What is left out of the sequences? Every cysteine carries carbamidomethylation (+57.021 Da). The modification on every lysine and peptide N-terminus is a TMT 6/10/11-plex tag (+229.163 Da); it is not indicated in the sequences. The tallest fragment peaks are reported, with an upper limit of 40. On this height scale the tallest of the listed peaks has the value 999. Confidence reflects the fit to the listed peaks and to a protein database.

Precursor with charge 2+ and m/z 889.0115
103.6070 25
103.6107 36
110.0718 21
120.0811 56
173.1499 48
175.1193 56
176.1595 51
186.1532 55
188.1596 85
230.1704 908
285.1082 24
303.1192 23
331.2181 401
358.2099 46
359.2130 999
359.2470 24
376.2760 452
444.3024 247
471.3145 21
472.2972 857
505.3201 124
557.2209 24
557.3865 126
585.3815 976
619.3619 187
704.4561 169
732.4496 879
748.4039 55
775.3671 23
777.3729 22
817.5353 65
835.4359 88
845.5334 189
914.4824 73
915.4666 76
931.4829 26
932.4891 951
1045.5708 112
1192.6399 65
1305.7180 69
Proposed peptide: EILFIPSENEK 99%
Precursor mass error: +0.5 ppm
Explained intensity: 94%
Bond coverage: 10 of 10
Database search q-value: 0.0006
From protein: Peptide-N(4)-(N-acetyl-beta-glucosaminyl)asparagine amidase (Ngly1, Q9JI78)
Precursor neutral mass: 1776.008 Da
Peak assignments:
103.6070 25 ?
103.6107 36 ?
110.0718 21 ?
120.0811 56 immonium F
173.1499 48 ?
175.1193 56 ?
176.1595 51 ?
186.1532 55 ?
188.1596 85 ?
230.1704 908 intact tag
285.1082 24 ?
303.1192 23 ?
331.2181 401 a1
358.2099 46 int. FIP
359.2130 999 b1
359.2470 24 y1-17
376.2760 452 y1
444.3024 247 a2
471.3145 21 ?
472.2972 857 b2
505.3201 124 y2
557.2209 24 int. PSENE
557.3865 126 a3
585.3815 976 b3
619.3619 187 y3
704.4561 169 a4
732.4496 879 b4
748.4039 55 y4
775.3671 23 ?
777.3729 22 ?
817.5353 65 a5
835.4359 88 y5
845.5334 189 b5
914.4824 73 y6-18
915.4666 76 y6-17
931.4829 26 ?
932.4891 951 y6
1045.5708 112 y7
1192.6399 65 y8
1305.7180 69 y9

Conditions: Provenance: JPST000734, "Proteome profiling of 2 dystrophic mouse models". Species: Mus musculus. Sample conditions: strain: C57BL/6 background; material: tibialis anterior muscle; health: mixed: healthy and Duchenne muscular dystrophy models; time: 80 weeks of age; multiplexed genotypes: wild type, mdx, mdx52 (3 mice each); fraction: IEF fraction 34. Proteins were digested with trypsin. The measurements used Q Exactive as the mass spectrometer and HCD for fragmentation.